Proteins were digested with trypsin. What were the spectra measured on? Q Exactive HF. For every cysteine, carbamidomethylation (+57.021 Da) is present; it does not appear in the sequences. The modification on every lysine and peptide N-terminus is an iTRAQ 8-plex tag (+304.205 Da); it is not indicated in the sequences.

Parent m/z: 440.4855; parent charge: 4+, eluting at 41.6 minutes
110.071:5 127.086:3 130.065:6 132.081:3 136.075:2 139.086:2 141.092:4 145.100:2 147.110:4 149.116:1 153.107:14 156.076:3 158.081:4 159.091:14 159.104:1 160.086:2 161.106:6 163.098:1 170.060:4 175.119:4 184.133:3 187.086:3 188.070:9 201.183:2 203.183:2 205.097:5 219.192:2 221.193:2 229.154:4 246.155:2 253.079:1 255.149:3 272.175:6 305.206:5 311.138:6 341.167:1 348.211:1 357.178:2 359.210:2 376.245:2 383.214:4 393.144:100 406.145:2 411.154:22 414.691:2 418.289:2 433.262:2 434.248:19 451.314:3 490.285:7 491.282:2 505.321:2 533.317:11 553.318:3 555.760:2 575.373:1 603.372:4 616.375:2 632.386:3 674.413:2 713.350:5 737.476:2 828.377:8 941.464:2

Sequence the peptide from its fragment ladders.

Precursor at m/z 440.4855 and 4+, hence neutral mass 1757.913 Da.

y series, read from the C-terminus, beginning at water plus a proton (19.018):
y1 175.119: +156.101 = R
y2 246.155: +71.036 = A
y3 383.214: +137.059 = H
y5 553.318: +170.104 = a gap (could be A + V, or G + L/I, in either order)
y6 713.350: +160.032 = C(+57.02)
y7 828.377: +115.027 = D
y8 941.464: +113.087 = L/I
Gap from the last y ion to MH+: 817.46 = a gap (residues unknown)

b ions, from the N-terminus, starting at a proton (1.007):
b1 434.248: +433.241 = E with the terminal +304.21
b2 533.317: +99.069 = V
b3 632.386: +99.069 = V

Between the cleavages of b 632.386 and y 941.464, by the precursor mass: 186.08 = W

Reading, N- to C-terminus: EVVWLDC[170.104]HAR (unresolved stretches are given as masses). Read L as L or I.

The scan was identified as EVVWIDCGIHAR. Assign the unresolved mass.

The gap of 170.104 is GI, calculated 170.106.
Whole peptide: calculated 1757.919 Da, measured 1757.913.

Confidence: 99%
Annotation: y1 = 175.119, y2 = 246.155, y3 = 383.214, y5 = 553.318, y6 = 713.350, y6²⁺ = 357.178, y7 = 828.377, y7²⁺ = 414.691, y8 = 941.464, b1 = 434.248, b2 = 533.317, b3 = 632.386, y9-NH3²⁺ = 555.760, a2 = 505.321, H immonium = 110.071, W immonium = 159.091